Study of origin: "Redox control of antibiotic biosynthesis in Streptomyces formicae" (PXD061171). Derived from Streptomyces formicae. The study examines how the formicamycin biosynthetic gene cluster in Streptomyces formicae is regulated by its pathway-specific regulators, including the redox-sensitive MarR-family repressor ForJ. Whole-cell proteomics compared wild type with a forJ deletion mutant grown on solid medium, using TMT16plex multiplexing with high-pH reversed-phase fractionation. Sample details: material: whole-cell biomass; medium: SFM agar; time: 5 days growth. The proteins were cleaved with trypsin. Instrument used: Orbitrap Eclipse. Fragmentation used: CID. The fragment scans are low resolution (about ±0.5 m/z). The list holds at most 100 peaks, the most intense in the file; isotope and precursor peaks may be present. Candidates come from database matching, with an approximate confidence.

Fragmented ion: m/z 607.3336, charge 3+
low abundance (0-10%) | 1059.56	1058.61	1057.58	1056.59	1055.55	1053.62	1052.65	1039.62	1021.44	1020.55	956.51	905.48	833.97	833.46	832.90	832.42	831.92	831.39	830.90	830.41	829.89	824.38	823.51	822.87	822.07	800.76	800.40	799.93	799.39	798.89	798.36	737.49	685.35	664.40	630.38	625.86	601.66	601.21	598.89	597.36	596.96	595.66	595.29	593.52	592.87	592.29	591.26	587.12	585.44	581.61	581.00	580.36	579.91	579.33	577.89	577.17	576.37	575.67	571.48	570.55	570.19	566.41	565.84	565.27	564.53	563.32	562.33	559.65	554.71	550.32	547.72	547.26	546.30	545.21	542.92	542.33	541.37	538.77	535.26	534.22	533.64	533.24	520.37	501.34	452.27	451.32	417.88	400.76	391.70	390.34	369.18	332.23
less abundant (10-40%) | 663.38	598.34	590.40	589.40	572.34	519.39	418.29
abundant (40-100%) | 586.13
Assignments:
| m/z | ion |
|---|---|
| 451.32 | y1 +K(tmtpro) |
| 663.38 | y3 +PD |
| 800.40 | y4 +H |
| 400.76 | y4(2+) |
| 542.33 | y7(2+) +PAD |
| 519.39 | b2 +(tmtpro)-TI |
| 590.40 | b3 +A |
| 737.49 | b4 +M(ox) |
| 1020.55 | b7 +PAD |
| 579.33 | b8(2+) +H |
| 572.34 | b3-18 |
| 452.27 | y1+i |
| 520.37 | b2+i |
| 591.26 | b3+i |
| 664.40 | y3+i |
| 1021.44 | b7+i |
Leading candidate: (tmtpro)-TIAM(ox)PADHPDK(tmtpro)
How sure: very strong
Mods: a TMTpro tag on the N-terminus, oxidation on M4 and a TMTpro tag on K11
Theoretical neutral mass: 1818.9795 Da
Precursor mass error: -0.3 ppm
Matched intensity: 24%
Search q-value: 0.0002
From protein: Phenylalanine--tRNA ligase beta subunit (pheT, A0A291Q3X9)
Location: 418-428
Protein's organism: Streptomyces formicae
Measured neutral mass: 1818.979 Da
Order not fixed by the main ion series: T1-I2, P5-D7, P9-D10